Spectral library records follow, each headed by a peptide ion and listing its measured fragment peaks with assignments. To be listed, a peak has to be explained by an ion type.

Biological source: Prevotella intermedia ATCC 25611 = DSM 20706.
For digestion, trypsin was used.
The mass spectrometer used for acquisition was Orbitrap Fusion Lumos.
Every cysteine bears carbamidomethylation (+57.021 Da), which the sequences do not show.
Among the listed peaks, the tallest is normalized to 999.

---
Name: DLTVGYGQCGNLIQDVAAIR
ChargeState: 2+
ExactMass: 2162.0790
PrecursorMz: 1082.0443
ions:
  136.075: 219  # imm(Y)
  175.119: 620  # y1
  193.096: 128  # GY-CO internal
  201.123: 313  # a2
  221.093: 112  # GY internal
  229.118: 403  # b2
  288.203: 300  # y2
  312.155: 884  # b3-H2O
  330.166: 482  # b3
  359.240: 395  # y3
  411.225: 281  # b4-H2O
  430.276: 619  # y4
  486.256: 140  # b5
  529.346: 704  # y5
  644.372: 410  # y6
  772.431: 921  # y7
  885.514: 664  # y8
  998.601: 415  # y9
  1112.640: 237  # y10
  1169.662: 699  # y11
  1329.690: 577  # y12
  1330.691: 606  # y12 iso1
  1497.759: 209  # y14-NH3
  1514.770: 999  # y14
  1677.835: 188  # y15
  1734.854: 673  # y16
  1735.857: 931  # y16 iso1
Confidence: confident, 99%

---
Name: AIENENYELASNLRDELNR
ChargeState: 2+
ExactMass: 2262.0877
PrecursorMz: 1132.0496
ions:
  136.075: 90  # imm(Y)
  157.133: 117  # a2
  175.118: 255  # y1
  185.128: 112  # b2
  244.092: 85  # EN internal
  265.118: 79  # YE-CO internal
  293.113: 198  # YE internal
  402.246: 191  # y3
  406.197: 54  # YEL internal
  477.236: 57  # YELA internal
  531.288: 448  # y4
  646.315: 91  # y5
  650.851: 234  # y11++
  654.272: 57  # b6-NH3
  785.390: 55  # y6-NH3
  796.905: 120  # y13++
  834.364: 66  # b7
  845.409: 56  # y14-NH3++
  853.928: 261  # y14++
  918.445: 61  # y15++
  966.960: 63  # y16-NH3++
  975.468: 280  # y16++
  1012.516: 68  # y8-NH3
  1039.984: 59  # y17++
  1099.550: 187  # y9-NH3
  1123.042: 259  # parent-H2O++
  1123.539: 999  # parent-NH3++
  1170.583: 245  # y10-NH3
  1283.667: 129  # y11-NH3
  1412.712: 165  # y12-NH3
  1617.786: 54  # b14
  1618.797: 64  # b14 iso1
  1732.808: 216  # b15
  1861.849: 81  # b16
Confidence: confident, 99%

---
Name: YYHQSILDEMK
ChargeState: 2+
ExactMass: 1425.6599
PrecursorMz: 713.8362
ions:
  102.054: 34  # imm(E)
  104.052: 99  # imm(M)
  110.071: 413  # imm(H)
  129.102: 184  # y1-H2O
  130.086: 133  # y1-NH3
  136.075: 307  # imm(Y)
  147.112: 355  # y1
  201.123: 35  # SI internal
  245.076: 60  # DE internal
  261.123: 32  # y2-NH3
  266.124: 255  # HQ internal
  278.153: 404  # y2
  299.138: 300  # a2
  301.129: 116  # YH internal
  327.133: 52  # b2
  353.156: 44  # HQS internal
  358.160: 58  # LDE internal
  389.185: 177  # y3-H2O
  407.195: 155  # y3
  429.187: 40  # YHQ internal
  446.182: 136  # b3-H2O
  464.192: 510  # b3
  466.239: 34  # HQSI internal
  522.222: 158  # y4
  541.768: 52  # y9-H2O++
  550.773: 999  # y9++
  592.250: 130  # b4
  623.794: 39  # y10-NH3++
  632.305: 174  # y10++
  635.306: 178  # y5
  661.270: 31  # b5-H2O
  679.283: 104  # b5
  705.327: 55  # parent-NH3++
  748.391: 113  # y6
  774.356: 100  # b6-H2O
  792.366: 85  # b6
  835.421: 548  # y7
  905.451: 69  # b7
  945.469: 136  # y8-H2O
  946.454: 299  # y8-NH3
  963.479: 407  # y8
  1020.477: 141  # b8
  1100.537: 300  # y9
  1121.526: 32  # a9
  1132.497: 41  # b9-NH3
  1149.517: 179  # b9
  1280.557: 32  # b10
Confidence: confident, 99%